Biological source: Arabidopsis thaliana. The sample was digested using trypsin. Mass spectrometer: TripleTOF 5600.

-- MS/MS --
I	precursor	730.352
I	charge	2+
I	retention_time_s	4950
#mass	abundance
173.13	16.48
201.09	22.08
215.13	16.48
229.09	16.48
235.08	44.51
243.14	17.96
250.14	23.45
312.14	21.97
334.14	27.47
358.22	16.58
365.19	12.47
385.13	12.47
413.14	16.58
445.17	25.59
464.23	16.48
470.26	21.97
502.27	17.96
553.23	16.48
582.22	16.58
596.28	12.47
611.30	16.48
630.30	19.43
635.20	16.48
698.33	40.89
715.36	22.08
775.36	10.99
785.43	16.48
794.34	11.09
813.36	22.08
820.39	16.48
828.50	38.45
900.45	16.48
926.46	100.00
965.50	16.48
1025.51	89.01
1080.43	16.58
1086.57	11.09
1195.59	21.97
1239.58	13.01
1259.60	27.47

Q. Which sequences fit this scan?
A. SISM(+15.99)VLDSFESTK
Reliability: 0.99
Could also be: none found

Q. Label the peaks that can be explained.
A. 1025.51 is y9; 698.33 is y6; 813.36 is y7; 470.26 is b5-64; 1195.59 is y11-64; 630.30 is y11(2+); 173.13 is a2; 464.23 is y4; 611.30 is y5

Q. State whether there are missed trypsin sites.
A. None.

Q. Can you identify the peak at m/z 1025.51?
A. Peak at m/z 1025.51, assigned y9: the last 9 residues (VLDSFESTK), charge 1+.

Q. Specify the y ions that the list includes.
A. y4, y5, y6, y7, y9 and y11.

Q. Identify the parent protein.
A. non-specific serine/threonine protein kinase (Q8RY37), residues 297 to 309 (other genes whose proteins hold it: 2).